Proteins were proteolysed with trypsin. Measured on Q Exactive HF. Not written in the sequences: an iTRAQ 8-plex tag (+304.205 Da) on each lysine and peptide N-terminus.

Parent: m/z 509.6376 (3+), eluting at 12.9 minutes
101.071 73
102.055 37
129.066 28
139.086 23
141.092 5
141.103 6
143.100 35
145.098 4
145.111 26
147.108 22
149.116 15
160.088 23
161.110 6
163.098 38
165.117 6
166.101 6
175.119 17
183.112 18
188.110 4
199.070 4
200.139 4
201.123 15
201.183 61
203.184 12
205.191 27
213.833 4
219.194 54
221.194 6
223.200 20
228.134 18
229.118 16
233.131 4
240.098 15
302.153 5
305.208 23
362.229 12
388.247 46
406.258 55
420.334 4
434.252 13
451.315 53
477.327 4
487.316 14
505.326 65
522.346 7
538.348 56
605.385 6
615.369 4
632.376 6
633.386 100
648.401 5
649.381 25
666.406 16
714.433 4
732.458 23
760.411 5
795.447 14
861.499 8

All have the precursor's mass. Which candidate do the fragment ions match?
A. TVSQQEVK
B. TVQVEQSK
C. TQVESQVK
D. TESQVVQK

Which one? B, TVQVEQSK. Matched b and y ion counts: 3 for A, 9 for B, 3 for C and 2 for D.

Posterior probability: 99%
Peak annotations: b3 at 633.386, imm. Q at 101.071, b2 at 505.326, y2 at 538.348, b1 at 406.258, y1 at 451.315, imm. E at 102.055, y3-NH3 at 649.381, b4 at 732.458, y3 at 666.406, y4 at 795.447, b2-H2O at 487.316, b5 at 861.499, a3 at 605.385, y3-H2O at 648.401, b4-H2O at 714.433, b3-H2O at 615.369, a2 at 477.327